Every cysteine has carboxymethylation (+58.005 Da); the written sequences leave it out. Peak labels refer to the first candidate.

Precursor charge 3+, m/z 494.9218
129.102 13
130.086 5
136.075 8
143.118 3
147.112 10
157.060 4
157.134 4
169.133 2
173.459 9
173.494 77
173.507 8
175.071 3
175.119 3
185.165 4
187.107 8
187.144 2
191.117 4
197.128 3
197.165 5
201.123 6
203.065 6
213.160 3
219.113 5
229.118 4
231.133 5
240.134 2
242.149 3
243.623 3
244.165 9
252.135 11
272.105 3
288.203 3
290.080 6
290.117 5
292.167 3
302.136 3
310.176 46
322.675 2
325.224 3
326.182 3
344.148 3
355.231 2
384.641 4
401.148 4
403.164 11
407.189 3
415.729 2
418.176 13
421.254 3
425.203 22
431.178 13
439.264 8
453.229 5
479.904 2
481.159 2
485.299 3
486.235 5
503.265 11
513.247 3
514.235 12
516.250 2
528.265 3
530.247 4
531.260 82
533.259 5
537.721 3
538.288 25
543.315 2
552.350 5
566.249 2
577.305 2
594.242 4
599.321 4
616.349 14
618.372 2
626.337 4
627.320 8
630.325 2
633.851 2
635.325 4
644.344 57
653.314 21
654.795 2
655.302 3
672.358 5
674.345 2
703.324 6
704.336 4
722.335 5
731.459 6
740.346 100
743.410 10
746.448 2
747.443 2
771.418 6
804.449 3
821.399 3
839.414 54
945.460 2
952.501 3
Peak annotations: 147.112 = y1 +K; 310.176 = y2 +Y; 425.203 = y3 +D; 538.288 = y4 +I; 653.314 = y5 +D; 740.346 = y6 +S; 839.414 = y7 +V; 952.501 = y8 +L; 290.117 = b2 +KC; 418.176 = b3 +Q; 531.260 = b4 +I; 644.344 = b5 +L; 322.675 = b5^2+; 743.410 = b6 +V; 415.729 = b7^2+ +S; 129.102 = y1-18; 130.086 = y1-17; 292.167 = y2-18; 407.189 = y3-18; 722.335 = y6-18; 821.399 = y7-18; 272.105 = b2-18; 401.148 = b3-17; 513.247 = b4-18; 514.235 = b4-17; 626.337 = b5-18; 627.320 = b5-17; 503.265 = a4; 616.349 = a5; 175.071 = int. SD-28; 185.165 = int. LV-28; 187.107 = int. VS; 201.123 = int. DI-28; 203.065 = int. SD; 213.160 = int. LV; 229.118 = int. DI; 242.149 = int. QI; 290.080 = int. CQ; 302.136 = int. VSD; 344.148 = int. DID; 355.231 = int. QIL; 403.164 = int. CQI; 431.178 = int. SDID; 516.250 = int. CQIL; 136.075 = immonium Y
Possible sequences:
1) KCQILVSDIDYK - confident
Modified residues: only the fixed ones | Chemical formula: C65H107N15O22S | Mass error: -0.0 ppm | Intensity explained: 68% | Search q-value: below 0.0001 | Observed mass: 1481.744 Da

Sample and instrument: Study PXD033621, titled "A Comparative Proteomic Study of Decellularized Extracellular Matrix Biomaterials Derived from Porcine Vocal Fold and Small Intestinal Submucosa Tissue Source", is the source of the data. Origin (species): Sus scrofa. The study compares the proteomes of decellularized extracellular matrix (dECM) biomaterials from two porcine tissue sources. Native vocal fold tissue, vocal fold dECM, and a commercial small intestinal submucosa dECM were each analysed in six runs. Digestion: trypsin. The instrument used was Orbitrap Fusion.